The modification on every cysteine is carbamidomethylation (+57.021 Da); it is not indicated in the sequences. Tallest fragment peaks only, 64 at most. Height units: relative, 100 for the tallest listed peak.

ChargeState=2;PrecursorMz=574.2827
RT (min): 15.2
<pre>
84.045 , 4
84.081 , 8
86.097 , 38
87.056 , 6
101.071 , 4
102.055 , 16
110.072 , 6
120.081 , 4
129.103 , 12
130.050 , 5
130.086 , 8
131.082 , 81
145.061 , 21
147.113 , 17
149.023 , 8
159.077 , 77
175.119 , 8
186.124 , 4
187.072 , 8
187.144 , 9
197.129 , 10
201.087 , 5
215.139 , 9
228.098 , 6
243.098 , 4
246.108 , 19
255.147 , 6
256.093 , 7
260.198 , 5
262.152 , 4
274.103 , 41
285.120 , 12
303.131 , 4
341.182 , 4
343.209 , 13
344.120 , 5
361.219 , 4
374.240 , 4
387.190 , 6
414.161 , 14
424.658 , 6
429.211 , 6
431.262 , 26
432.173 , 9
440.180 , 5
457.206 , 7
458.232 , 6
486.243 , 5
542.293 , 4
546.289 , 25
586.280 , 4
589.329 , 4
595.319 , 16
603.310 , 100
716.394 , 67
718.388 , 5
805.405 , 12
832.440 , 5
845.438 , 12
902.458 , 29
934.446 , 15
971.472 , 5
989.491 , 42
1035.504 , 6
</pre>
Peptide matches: {"SASGELGN[Deamidated]GNIK": 0.99}
Modifications: deamidation on N8 | Elemental formula: C46H78N14O20 | Monoisotopic mass: 1146.5517 Da | Precursor mass error: -0.7 ppm | Intensity explained: 78% | Bonds covered: 10 of 11 | Source protein: Proliferating cell nuclear antigen (PCNA, P12004) | Protein's organism: Homo sapiens | Observed mass: 1146.551 Da | Residues the ladder does not order: S1-A2
Ions assigned: {"84.045": "imm E-H2O", "84.081": "imm K-NH3", "86.097": "imm L/I", "87.056": "imm N", "102.055": "imm E", "129.103": "y1-H2O", "130.086": "y1-NH3", "131.082": "a2", "145.061": "internal-SG", "147.113": "y1", "159.077": "b2", "187.072": "internal-GE", "228.098": "b3-H2O", "246.108": "b3", "256.093": "internal-SGE-H2O", "260.198": "y2", "274.103": "internal-SGE", "285.120": "b4-H2O", "303.131": "b4", "344.120": "internal-GN[Deamidated]GN", "374.240": "y3", "387.190": "internal-SGEL", "414.161": "b5-H2O", "431.262": "y4", "432.173": "b5", "486.243": "y10-H2O++", "546.289": "y5", "586.280": "y6-NH3", "603.310": "y6", "716.394": "y7", "845.438": "y8", "902.458": "y9", "971.472": "y10-H2O", "989.491": "y10"}

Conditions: Organism of origin: Homo sapiens. Recorded for this sample: run type: fraction series; strain: MHCC97H; material: cells; health: hepatocellular carcinoma; method: Q Exactive, data-dependent LC-MS/MS; fraction: fraction 15. The peptide ions were fragmented by HCD.